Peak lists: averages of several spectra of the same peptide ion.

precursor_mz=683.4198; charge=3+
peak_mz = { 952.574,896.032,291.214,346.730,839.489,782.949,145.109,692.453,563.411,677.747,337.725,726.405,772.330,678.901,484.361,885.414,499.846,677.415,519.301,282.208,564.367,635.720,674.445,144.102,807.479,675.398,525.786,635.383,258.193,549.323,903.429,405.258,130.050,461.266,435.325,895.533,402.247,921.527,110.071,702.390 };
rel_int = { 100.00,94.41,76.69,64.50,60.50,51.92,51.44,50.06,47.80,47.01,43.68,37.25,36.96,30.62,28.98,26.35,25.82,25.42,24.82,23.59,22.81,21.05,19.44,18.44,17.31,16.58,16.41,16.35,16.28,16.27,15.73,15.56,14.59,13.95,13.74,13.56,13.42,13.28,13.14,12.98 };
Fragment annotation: 291.214 y1 +K(+144.10) | 563.411 y2 +K(+144.10) | 282.208 y2++ | 692.453 y3 +E | 346.730 y3++ | 807.479 y4 +D | 921.527 y5 +N | 461.266 y5++ | 525.786 y6++ +E | 726.405 y8++ +K(+144.10)E | 782.949 y9++ +L | 839.489 y10++ +L | 896.032 y11++ +I | 258.193 b1 +(+144.10)-I | 484.361 b3 +IL | 435.325 b5++ +LK(+144.10) | 499.846 b6++ +E | 564.367 b7++ +E | 678.901 b9++ +ND | 674.445 y3-H2O | 337.725 y3-H2O++ | 677.415 prec-H2O+++ | 677.747 prec-NH3+++ | 402.247 internal-K(+144.10)E | 145.109 whole tag
Candidate: (+144.10)-IILLK(+144.10)EENDEK(+144.10)K(+144.10), probability 0.99
Modifications: an iTRAQ 4-plex tag on the N-terminus, an iTRAQ 4-plex tag on K5, an iTRAQ 4-plex tag on K11 and an iTRAQ 4-plex tag on K12
Formula: C81[13C]12H162N20[15N]4O26
Bond coverage: 11 of 11

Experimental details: Derived from Plasmodium falciparum. Fragmentation was carried out by HCD.